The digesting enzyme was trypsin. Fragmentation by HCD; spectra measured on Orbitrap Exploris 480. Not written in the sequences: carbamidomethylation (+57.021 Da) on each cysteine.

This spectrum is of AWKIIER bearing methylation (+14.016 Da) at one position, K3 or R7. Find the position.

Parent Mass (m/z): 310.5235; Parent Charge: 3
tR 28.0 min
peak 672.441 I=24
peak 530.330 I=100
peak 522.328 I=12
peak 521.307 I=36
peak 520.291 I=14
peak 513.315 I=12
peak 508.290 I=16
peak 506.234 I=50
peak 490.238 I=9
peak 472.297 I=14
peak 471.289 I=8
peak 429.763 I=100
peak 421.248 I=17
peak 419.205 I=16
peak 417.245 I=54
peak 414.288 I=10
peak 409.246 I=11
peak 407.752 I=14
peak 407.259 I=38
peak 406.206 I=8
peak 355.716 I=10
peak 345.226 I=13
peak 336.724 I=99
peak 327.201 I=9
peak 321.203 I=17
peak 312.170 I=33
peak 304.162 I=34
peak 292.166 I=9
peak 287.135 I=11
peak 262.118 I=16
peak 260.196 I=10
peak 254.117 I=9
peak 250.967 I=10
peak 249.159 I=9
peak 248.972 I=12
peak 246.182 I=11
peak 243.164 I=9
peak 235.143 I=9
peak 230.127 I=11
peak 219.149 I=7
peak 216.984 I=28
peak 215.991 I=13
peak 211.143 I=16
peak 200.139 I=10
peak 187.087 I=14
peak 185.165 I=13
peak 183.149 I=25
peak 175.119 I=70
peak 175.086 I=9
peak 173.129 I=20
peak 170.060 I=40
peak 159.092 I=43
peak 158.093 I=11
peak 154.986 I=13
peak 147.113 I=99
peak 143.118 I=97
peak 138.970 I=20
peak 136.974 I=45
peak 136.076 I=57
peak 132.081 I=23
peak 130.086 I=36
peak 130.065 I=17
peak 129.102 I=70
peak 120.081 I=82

The signal assigned to y1 at 175.119, y3 at 417.245 and y4 at 530.330 is compatible with K3 and not with R7. The modified site is K3, giving AWK[+14.0157]IIER.

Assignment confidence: 90%
Fragment annotation: y1-NH3 (158.09), immonium W (159.09), y1 (175.12), a2 (230.13), y2-NH3 (287.14), y2 (304.16), y5(2+) (336.72), y3 (417.25), y6-NH3(2+) (421.25), y6(2+) (429.76), b4 (513.32), y4 (530.33), y5 (672.44)